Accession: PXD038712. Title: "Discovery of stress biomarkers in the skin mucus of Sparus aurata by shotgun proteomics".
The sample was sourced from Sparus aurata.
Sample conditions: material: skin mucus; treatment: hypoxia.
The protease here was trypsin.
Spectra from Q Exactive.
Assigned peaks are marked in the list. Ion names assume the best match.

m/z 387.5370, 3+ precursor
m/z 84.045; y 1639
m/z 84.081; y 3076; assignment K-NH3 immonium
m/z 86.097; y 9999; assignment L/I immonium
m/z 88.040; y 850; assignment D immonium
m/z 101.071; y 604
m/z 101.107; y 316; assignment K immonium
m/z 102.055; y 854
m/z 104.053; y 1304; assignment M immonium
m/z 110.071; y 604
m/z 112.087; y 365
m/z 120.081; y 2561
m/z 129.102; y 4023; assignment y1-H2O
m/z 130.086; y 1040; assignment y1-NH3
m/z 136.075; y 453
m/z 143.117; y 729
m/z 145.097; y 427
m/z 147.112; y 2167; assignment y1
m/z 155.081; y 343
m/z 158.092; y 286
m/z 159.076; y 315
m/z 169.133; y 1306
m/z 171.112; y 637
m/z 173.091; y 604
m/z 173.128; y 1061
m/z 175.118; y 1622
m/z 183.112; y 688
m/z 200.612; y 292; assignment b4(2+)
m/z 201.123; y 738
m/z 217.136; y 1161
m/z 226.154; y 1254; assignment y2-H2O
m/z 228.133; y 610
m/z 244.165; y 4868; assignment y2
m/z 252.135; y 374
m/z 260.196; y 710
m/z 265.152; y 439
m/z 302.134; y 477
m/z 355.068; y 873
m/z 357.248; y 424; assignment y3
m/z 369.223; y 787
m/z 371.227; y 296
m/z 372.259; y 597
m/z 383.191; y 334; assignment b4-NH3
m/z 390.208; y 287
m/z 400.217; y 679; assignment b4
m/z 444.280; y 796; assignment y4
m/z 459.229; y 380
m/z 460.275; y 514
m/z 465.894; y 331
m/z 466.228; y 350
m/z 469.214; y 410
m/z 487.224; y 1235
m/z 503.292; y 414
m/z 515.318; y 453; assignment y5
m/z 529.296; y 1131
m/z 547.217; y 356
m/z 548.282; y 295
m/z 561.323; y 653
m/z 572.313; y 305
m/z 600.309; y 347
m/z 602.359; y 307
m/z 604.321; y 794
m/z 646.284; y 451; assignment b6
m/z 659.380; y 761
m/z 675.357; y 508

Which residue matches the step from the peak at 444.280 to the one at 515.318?
Here the gap is 71.038, a match for alanine (A) with its residue mass of 71.037.

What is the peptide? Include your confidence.
VKGDMDASLPK (secure, 99%)

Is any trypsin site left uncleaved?
The peptide has 1, after K2.

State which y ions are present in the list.
y1, y2, y3, y4 and y5.